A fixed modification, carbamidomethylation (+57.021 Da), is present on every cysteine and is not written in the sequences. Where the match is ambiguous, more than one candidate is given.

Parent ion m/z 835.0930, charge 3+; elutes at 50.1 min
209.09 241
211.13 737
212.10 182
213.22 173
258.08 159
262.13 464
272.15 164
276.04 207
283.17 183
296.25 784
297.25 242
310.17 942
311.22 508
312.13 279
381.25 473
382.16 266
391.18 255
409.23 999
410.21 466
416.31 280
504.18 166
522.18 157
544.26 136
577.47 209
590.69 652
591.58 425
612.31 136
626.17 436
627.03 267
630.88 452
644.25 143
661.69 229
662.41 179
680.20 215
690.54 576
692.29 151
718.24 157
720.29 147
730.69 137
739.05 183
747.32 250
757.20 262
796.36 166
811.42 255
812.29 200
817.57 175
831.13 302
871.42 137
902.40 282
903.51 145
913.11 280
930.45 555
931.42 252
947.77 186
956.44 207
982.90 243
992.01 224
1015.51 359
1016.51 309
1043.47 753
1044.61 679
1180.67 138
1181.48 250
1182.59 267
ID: DRFGAINGVIHAAGIESDSAIFDK
Estimated confidence: 0.99
Next best: -
Theoretical neutral mass: 2502.2503 Da
Error: +2.7 ppm
Share of listed intensity explained: 35%
Neutral mass: 2502.257 Da
Ions assigned: y2 262.13, b2 272.15, a3 or y3-H2O 391.18, y3 409.23, b8²⁺ 416.31, y4 522.18, y17³⁺ 577.47, b11²⁺ 590.69, b12²⁺ 626.17, y6 680.20, b14²⁺ 690.54, y14²⁺ 730.69, b16²⁺ 811.42, b9 930.45, b9 isotope 931.42, b19²⁺ 956.44, b10 or y21²⁺ 1043.47, b11 1180.67, y11 1181.48

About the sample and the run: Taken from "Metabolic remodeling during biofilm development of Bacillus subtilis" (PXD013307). Sample organism: Bacillus subtilis subsp. subtilis NCIB 3610 = ATCC 6051 = DSM 10. Conditions of this sample: strain: NCIB 3610; material: pellicle biofilm cells; time: 32 h. Protease for the digest: trypsin. Ion dissociation was performed by HCD. Fragment m/z values are accurate only to about 0.5.